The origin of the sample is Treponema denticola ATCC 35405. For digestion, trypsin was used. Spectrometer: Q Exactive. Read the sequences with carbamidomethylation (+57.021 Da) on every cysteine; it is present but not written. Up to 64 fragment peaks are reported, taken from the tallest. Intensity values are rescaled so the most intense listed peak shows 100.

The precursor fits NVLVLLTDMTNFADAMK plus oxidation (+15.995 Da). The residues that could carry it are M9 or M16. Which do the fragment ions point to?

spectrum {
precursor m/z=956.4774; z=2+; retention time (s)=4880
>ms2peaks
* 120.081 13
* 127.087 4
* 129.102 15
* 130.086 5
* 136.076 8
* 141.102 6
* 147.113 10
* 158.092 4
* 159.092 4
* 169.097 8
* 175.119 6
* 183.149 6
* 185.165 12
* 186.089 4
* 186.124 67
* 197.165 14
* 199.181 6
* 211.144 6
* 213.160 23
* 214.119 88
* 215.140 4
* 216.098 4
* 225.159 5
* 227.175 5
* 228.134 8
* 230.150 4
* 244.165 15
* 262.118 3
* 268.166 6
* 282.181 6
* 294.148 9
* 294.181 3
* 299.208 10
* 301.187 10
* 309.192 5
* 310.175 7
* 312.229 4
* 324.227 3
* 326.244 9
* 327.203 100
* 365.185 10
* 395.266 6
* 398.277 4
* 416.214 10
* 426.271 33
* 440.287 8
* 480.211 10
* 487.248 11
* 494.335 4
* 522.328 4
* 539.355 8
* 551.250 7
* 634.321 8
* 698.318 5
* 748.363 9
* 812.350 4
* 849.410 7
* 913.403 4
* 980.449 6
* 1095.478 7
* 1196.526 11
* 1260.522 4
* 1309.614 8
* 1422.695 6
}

The site is M16, and the peptide is written NVLVLLTDMTNFADAM(ox)K. Evidence: y2 at 294.148, y3 at 365.185 and y4 at 480.211. Fits M16. Does not fit M9.

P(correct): 99%
Marked peaks: 147.113: y1 | 294.148: y2 | 365.185: y3 | 480.211: y4 | 551.250: y5 | 698.318: y6 | 913.403: y8 | 1260.522: y11 | 214.119: b2 | 327.203: b3 | 426.271: b4 | 539.355: b5 | 129.102: y1-H2O | 130.086: y1-NH3 | 230.150: y2-CH4SO | 301.187: y3-CH4SO | 416.214: y4-CH4SO | 487.248: y5-CH4SO | 634.321: y6-CH4SO | 748.363: y7-CH4SO | 849.410: y8-CH4SO | 980.449: y9-CH4SO | 1095.478: y10-CH4SO | 1196.526: y11-CH4SO | 1309.614: y12-CH4SO | 1422.695: y13-CH4SO | 309.192: b3-H2O | 310.175: b3-NH3 | 522.328: b5-NH3 | 186.124: a2 | 299.208: a3 | 398.277: a4 | 185.165: int(VL-CO) | 199.181: int(LL-CO) | 213.160: int(VL) | 215.140: int(LT) | 216.098: int(TN) | 227.175: int(LL) | 262.118: int(NF) | 312.229: int(VLV) | 326.244: int(LVL) | 120.081: imm. F